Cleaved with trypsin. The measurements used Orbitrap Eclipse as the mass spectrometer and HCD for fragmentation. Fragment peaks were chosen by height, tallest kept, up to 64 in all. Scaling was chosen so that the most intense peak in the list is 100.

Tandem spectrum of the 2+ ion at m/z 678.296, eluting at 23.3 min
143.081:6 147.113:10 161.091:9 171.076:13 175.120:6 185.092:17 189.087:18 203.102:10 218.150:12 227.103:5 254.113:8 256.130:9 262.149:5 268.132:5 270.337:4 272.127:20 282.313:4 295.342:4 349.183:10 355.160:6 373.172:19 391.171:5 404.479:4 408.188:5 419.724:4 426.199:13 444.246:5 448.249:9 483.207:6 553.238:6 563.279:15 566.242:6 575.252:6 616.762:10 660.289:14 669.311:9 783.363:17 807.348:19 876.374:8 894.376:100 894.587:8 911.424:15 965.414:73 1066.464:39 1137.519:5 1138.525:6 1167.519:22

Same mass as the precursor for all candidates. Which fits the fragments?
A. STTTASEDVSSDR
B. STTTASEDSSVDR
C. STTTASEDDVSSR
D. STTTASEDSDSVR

Choose C, STTTASEDDVSSR.

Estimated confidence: 0.99
Fragment assignments:
161.091 → a2
171.076 → b2-H2O
175.120 → y1
185.092 → TT-H2O internal
189.087 → b2
203.102 → TT internal
262.149 → y2
272.127 → b3-H2O
349.183 → y3
373.172 → b4-H2O
448.249 → y4
483.207 → y9^2
563.279 → y5
575.252 → y11-H2O^2
660.289 → b7-H2O
807.348 → y7
876.374 → y8-H2O
894.376 → y8
965.414 → y9
1066.464 → y10
1167.519 → y11